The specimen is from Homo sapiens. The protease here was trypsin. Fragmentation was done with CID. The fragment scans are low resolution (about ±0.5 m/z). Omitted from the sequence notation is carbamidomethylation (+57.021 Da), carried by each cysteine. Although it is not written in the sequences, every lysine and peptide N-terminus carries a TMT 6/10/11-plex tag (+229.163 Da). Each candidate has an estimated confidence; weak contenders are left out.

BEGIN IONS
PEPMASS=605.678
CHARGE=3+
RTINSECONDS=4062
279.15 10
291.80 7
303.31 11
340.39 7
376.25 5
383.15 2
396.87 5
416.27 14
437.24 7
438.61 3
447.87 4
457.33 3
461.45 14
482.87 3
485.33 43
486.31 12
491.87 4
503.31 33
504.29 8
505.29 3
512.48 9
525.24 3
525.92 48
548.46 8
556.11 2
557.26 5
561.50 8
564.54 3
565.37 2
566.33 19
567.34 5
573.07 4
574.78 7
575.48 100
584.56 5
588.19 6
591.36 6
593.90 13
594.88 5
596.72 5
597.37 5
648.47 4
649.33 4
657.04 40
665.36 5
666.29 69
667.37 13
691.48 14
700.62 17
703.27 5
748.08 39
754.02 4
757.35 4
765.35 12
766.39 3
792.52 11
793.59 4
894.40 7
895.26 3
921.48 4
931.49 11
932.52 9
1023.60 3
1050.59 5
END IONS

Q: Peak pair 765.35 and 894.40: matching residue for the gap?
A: For a gap of 129.05, the match is glutamate (E), with residue mass 129.04.

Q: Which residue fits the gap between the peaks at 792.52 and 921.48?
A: The spacing of 128.96 matches glutamate (E), whose residue mass is 129.04.

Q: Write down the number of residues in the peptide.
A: 14 amino acid residues.

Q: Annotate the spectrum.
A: 303.31: y_2+, 416.27: y_3+, 447.87: y_7++, 457.33: a_3+, 461.45: b_7++, 485.33: b_3+, 503.31: y_4+, 504.29: y_4+ M+1, 512.48: y_8++, 525.92: b_8++, 566.33: b_9-H2O++, 575.48: b_9++, 657.04: b_10++, 666.29: y_5+, 667.37: y_5+ M+1, 691.48: b_11-H2O++, 700.62: b_11++, 748.08: b_12-H2O++, 765.35: y_6+, 766.39: y_6+ M+1, 792.52: b_6+, 793.59: b_6+ M+1, 894.40: y_7+, 895.26: y_7+ M+1, 921.48: b_7+, 1023.60: y_8+, 1050.59: b_8+

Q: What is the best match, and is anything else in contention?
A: AAIPPLEEVYSLQR
Posterior probability: 0.99

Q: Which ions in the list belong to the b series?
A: b3, b6, b7, b8, b9, b10 and b11.

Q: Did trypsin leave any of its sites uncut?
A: No site was missed.

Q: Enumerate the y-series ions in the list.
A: y2, y3, y4, y5, y6, y7 and y8.

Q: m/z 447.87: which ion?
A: Peak m/z 447.87 -> y_7++: the last 7 residues (EVYSLQR), charge 2+.